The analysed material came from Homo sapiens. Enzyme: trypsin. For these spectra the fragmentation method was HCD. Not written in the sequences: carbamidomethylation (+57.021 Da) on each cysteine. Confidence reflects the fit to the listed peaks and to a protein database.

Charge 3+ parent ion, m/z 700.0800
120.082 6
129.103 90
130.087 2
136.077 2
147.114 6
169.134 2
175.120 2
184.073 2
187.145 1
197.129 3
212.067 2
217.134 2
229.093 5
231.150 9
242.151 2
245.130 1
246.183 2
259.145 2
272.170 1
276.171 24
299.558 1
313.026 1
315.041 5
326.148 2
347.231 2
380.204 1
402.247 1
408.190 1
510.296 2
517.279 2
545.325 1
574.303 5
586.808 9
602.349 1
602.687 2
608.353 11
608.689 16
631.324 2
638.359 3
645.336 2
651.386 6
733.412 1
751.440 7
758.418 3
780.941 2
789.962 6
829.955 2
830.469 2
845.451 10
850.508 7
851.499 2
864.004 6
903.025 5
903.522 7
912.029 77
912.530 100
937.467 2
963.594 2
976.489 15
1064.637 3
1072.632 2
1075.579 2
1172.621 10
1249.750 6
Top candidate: FKPFSNKGKTLVIQYTVK - very strong
Molecular formula: C100H160N24O25 | Calculated monoisotopic mass: 2097.1986 Da | Neutral mass: 2097.218 Da | Residues whose order the peaks leave open: F1-K2, P3-F4, S5-K7, G8-K9
What each peak is:
912.530 y16(2+) isotope
129.103 y1-H2O
912.029 y16(2+)
276.171 b2
608.689 y16(3+) isotope
608.353 y16(3+)
903.522 y16-NH3(2+)
751.440 y6
850.508 y7
120.082 imm. F
789.962 y14(2+)
147.114 y1
1249.750 y11
574.303 int. PFSNK
903.025 y16-H2O(2+)
638.359 y5
1064.637 y9
510.296 y4
259.145 b2-NH3
963.594 y8
347.231 y3
246.183 y2
130.087 y1-NH3
136.077 imm. Y
631.324 int. PFSNKG